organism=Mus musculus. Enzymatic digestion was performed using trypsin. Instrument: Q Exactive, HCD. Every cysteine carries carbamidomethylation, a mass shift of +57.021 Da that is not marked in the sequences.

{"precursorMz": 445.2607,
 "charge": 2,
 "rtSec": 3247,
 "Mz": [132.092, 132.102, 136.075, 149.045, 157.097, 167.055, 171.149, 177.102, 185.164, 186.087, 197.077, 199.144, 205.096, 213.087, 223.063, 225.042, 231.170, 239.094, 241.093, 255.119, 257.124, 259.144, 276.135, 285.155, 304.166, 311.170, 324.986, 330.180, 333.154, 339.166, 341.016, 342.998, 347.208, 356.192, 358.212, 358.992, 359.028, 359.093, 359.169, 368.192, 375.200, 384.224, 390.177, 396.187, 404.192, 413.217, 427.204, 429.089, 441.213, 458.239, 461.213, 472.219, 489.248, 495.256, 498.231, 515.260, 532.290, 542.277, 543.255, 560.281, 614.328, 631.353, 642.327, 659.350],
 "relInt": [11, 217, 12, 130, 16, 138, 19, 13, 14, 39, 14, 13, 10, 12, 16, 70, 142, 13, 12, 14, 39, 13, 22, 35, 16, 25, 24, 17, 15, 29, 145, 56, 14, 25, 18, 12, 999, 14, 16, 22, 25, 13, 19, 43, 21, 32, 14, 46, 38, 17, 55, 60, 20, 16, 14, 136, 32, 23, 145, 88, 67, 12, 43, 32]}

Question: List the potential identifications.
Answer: VGFANAVVL 99%

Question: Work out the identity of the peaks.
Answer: y1 (132.10); b2 (157.10); y2 (231.17); int. ANA (257.12); int. GFA (276.14); int. NAV (285.16); b3 (304.17); int. FAN (333.15); a4 (347.21); int. ANAV (356.19); b4 (375.20); int. NAVV (384.22); int. GFAN (390.18); int. FANA (404.19); b5-NH3 (472.22); b5 (489.25); a6 (532.29); b6-H2O (542.28); b6-NH3 (543.26); b6 (560.28); a7 (631.35); b7-NH3 (642.33); b7 (659.35)

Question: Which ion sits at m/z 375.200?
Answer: m/z 375.200 represents b4, namely the first 4 residues (VGFA), charge 1+.

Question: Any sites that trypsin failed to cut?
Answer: No.

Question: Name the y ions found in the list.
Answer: y1 and y2.

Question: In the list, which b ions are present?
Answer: b2, b3, b4, b5, b6 and b7.